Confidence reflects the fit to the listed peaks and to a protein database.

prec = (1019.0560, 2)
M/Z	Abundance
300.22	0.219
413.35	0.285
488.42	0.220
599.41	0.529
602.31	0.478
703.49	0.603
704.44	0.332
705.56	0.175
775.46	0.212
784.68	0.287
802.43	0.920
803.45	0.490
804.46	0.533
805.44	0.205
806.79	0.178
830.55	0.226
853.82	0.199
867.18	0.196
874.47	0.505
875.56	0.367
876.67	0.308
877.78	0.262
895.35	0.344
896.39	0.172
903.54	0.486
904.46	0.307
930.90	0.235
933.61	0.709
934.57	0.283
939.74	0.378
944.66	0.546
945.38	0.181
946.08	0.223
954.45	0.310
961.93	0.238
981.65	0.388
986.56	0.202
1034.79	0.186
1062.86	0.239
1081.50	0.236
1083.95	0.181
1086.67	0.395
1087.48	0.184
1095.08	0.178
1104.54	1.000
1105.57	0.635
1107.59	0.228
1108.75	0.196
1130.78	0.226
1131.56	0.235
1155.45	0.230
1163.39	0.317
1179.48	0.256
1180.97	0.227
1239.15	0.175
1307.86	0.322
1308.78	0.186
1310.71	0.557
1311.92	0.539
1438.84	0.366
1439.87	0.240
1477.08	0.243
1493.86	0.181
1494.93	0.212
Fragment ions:
b9	1104.54
y8	933.61
b9 isotope	1105.57
y11	1310.71
b5	599.41
b7	874.47
y12	1438.84
b4	413.35
y8 isotope	934.57
y12 isotope	1439.87
b3	300.22
b8-NH3	986.56
Call: DIALWKFETPKYNVTVI
Probability: 99%
Modifications: none
Calculated monoisotopic mass: 2036.0983 Da
Error: -0.4 ppm
Intensity explained: 26%
Backbone bonds with an ion: 6 of 16
Residues whose order the peaks leave open: D1-A3, E8-T9, P10-I17

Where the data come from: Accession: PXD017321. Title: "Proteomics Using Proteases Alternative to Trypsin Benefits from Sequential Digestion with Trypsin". Organism: Schizosaccharomyces pombe OY26. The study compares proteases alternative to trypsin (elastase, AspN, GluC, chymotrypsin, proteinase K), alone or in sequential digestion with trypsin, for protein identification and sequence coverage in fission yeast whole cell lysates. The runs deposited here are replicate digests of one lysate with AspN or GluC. Sample details: strain: oy26; material: whole cell lysate; extract: in-gel digest with AspN. Digestion of the proteins employed Asp-N. Tandem mass spectra were obtained on LTQ Orbitrap Elite by means of CID fragmentation. Fragment masses are of low resolution, good to about 0.5 m/z.